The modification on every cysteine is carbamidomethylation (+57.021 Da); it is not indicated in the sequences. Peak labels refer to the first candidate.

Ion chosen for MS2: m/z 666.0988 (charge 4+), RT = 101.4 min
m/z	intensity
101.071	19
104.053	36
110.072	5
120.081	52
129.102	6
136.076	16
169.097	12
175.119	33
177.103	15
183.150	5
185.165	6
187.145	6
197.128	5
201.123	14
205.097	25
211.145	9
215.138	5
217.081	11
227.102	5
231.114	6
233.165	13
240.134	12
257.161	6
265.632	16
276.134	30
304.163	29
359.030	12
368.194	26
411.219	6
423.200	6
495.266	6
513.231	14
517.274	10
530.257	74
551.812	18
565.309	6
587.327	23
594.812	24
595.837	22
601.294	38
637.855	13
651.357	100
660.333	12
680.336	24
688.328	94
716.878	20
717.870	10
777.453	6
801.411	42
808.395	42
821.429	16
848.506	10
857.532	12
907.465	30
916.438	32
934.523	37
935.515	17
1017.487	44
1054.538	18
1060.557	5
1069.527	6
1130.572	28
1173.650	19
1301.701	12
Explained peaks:
y1+ +R: 175.119
y2+ +E: 304.163
y4+ +PE: 530.257
y4++: 265.632
y5+ +A: 601.294
y6+ +S: 688.328
y7+ +L: 801.411
y8+ +D: 916.438
y9+ +T: 1017.487
y10+ +I: 1130.572
b2+ +LP: 211.145
b8+: 821.429
b8++: 411.219
b9+ +L: 934.523
b11++ +PA: 551.812
b12+ +A: 1173.650
b12++: 587.327
b13+ +Q: 1301.701
b13++: 651.357
b14++ +M: 716.878
y4-NH3+: 513.231
a2+: 183.150
int. PA: 169.097
int. TL-CO: 187.145
int. TL-H2O: 197.128
int. LS: 201.123
int. TL: 215.138
int. TD: 217.081
int. PE: 227.102
int. MV: 231.114
int. PAA: 240.134
int. PAAQ: 368.194
immonium Q: 101.071
immonium M: 104.053
immonium H: 110.072
Interpretation: LPGALMHTLPAAQMVITDLSAPEER
Match confidence: firm
Mods: none
Chemical formula: C116H193N31O36S2
Calculated mass: 2660.3666 Da
Mass error: -0.2 ppm
Share of listed intensity explained: 65%
Protein match: Solute carrier family 67 member A1 (SLC67A1, Q96BI1)
Residues: 125-149
Order not shown by the fragments: L1-P2, G3-T8, P10-A11, P22-E23

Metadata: Sample species: Homo sapiens. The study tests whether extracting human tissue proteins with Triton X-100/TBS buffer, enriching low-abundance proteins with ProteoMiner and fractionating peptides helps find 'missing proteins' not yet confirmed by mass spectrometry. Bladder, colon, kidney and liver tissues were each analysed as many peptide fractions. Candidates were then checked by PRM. The sample: material: kidney tissue; method: LC-MS/MS, Q Exactive HF. The peptides come from proteins digested with trypsin. Fragmented by HCD.